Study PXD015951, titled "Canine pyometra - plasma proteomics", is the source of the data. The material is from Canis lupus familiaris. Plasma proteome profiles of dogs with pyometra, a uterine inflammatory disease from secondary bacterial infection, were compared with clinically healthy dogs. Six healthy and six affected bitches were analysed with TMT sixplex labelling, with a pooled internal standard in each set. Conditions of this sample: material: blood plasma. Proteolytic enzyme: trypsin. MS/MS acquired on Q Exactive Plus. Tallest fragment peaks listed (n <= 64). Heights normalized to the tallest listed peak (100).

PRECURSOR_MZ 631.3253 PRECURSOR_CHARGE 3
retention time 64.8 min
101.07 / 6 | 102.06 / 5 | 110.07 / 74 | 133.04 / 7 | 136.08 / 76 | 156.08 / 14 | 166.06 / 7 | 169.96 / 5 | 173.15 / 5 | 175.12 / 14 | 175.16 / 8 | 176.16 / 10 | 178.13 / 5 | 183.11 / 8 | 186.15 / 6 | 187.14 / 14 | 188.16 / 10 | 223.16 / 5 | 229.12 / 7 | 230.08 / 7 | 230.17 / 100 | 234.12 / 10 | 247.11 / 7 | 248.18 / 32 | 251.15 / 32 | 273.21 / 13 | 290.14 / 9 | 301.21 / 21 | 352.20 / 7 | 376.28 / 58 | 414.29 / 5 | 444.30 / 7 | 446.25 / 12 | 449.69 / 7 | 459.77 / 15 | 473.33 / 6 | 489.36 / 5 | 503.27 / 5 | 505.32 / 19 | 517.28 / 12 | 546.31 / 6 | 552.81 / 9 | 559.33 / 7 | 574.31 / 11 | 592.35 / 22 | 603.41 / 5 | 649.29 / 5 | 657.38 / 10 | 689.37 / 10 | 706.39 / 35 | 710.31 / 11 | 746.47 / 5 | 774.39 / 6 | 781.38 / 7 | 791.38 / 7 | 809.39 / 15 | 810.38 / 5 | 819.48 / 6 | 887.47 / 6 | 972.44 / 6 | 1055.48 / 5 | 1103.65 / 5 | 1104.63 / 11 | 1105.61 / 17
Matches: {"LHTEGDGVYTLNSEK[TMT6plex]": 0.99}
Mods: a TMT 6/10/11-plex tag on K15 | Calculated monoisotopic mass: 1890.9526 Da | Error: +0.8 ppm | Observed mass: 1890.954 Da | Residues whose order the peaks leave open: L1-H2, E4-G7, V8-Y9
Ion assignments: y1 = 376.28, y2 = 505.32, y3 = 592.35, y4 = 706.39, y5 = 819.48, b2 = 251.15, b3 = 352.20, b7 = 710.31, b9 = 972.44, y4-17 = 689.37, b10-18 = 1055.48, a2 = 223.16, Imm-E = 102.06, Imm-H = 110.07, Imm-Y = 136.08, cleaved tag = 230.17